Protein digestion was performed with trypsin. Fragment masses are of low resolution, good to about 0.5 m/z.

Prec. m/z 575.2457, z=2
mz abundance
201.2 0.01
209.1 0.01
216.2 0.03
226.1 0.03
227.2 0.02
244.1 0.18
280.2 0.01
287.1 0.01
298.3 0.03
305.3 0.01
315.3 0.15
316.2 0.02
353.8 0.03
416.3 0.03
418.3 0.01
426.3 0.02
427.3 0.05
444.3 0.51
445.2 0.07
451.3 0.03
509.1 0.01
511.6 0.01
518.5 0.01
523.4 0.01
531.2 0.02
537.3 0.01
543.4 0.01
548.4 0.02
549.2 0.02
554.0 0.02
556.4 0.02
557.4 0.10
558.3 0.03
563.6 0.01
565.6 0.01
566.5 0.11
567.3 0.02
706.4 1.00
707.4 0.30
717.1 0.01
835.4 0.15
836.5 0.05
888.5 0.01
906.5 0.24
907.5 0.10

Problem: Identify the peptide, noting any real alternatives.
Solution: NEAEPSAEM(ox)R (confidence 99%)

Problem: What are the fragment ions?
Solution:
a2: 216.2
b2-H2O: 226.1
b2: 244.1
b3-NH3: 298.3
b3: 315.3
y6(2+): 353.8
a4: 416.3
b4-NH3: 427.3
b4: 444.3
b4 isotope: 445.2
y3: 451.3
precursor-H2O(2+): 566.5
y6: 706.4
y6 isotope: 707.4
y7: 835.4
y7 isotope: 836.5
y8: 906.5
y8 isotope: 907.5

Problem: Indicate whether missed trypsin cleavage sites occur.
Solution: There are none.

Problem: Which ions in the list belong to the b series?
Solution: b2, b3 and b4.

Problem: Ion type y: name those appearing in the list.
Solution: y3, y6, y7 and y8.